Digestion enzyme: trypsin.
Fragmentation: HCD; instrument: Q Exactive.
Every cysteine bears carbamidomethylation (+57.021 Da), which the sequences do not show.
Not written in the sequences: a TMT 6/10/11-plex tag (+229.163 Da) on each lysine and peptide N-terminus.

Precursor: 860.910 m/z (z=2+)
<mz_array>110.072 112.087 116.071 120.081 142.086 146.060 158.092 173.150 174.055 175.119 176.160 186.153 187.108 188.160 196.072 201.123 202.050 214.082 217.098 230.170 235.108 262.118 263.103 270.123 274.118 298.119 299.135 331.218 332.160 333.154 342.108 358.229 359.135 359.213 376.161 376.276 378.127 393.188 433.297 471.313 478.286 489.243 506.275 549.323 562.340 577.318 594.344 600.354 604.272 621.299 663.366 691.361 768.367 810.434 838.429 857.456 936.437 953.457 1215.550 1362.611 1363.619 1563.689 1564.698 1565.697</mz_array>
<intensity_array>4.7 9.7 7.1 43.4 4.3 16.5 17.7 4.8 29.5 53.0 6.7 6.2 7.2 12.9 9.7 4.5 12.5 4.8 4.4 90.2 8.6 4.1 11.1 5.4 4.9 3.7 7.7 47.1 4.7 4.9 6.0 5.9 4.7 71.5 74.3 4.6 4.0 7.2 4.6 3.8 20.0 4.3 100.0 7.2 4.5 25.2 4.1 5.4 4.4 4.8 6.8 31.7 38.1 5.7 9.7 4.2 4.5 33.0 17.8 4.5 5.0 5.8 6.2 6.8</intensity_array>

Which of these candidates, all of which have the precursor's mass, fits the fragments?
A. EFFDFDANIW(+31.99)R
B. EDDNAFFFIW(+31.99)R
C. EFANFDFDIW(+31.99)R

Candidate C, EFANFDFDIW(+31.99)R. Matches among the b and y ions: 9 for A, 6 for B and 11 for C.

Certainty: 90%
Peaks accounted for:
| m/z | ion |
|---|---|
| 175.119 | y1 |
| 393.188 | y2 |
| 621.299 | y4 |
| 768.367 | y5 |
| 1362.611 | y10 |
| 359.213 | b1 |
| 577.318 | b3 |
| 691.361 | b4 |
| 838.429 | b5 |
| 953.457 | b6 |
| 1215.550 | b8 |
| 158.092 | y1-NH3 |
| 376.161 | y2-NH3 |
| 489.243 | y3-NH3 |
| 604.272 | y4-NH3 |
| 936.437 | b6-NH3 |
| 331.218 | a1 |
| 478.286 | a2 |
| 549.323 | a3 |
| 663.366 | a4 |
| 810.434 | a5 |
| 235.108 | int. FD-CO |
| 262.118 | int. NF |
| 263.103 | int. FD |
| 332.160 | int. IW(+31.99) |
| 333.154 | int. FAN |
| 378.127 | int. DFD |
| 112.087 | Imm-R-NH3 |
| 120.081 | Imm-F |
| 230.170 | intact tag |
| 1363.619 | y10 13C |